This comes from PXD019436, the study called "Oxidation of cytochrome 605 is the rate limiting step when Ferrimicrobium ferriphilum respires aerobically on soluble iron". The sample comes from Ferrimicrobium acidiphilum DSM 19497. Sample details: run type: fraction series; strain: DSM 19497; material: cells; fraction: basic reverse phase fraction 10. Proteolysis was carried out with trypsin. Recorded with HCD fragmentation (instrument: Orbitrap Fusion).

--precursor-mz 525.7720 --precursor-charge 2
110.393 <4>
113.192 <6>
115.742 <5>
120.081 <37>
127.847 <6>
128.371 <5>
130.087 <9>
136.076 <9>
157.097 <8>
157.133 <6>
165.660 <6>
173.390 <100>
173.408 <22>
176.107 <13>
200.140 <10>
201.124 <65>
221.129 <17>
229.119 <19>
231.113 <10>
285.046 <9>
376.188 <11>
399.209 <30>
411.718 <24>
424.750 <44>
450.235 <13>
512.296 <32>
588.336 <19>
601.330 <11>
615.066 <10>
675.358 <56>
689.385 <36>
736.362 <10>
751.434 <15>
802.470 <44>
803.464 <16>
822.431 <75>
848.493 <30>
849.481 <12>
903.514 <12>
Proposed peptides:
1. DIFYLHSR - probable, 95%
Theoretical neutral mass: 1049.5294 Da
Precursor error: +0.0 ppm
Termini: one end was not made by the enzyme
Fragment assignments:
m/z 822.431: y6
m/z 201.124: a2
m/z 675.358: y5
m/z 120.081: F immonium
m/z 512.296: y4
m/z 399.209: y3
m/z 411.718: y6++
m/z 229.119: b2
m/z 376.188: b3
m/z 136.076: Y immonium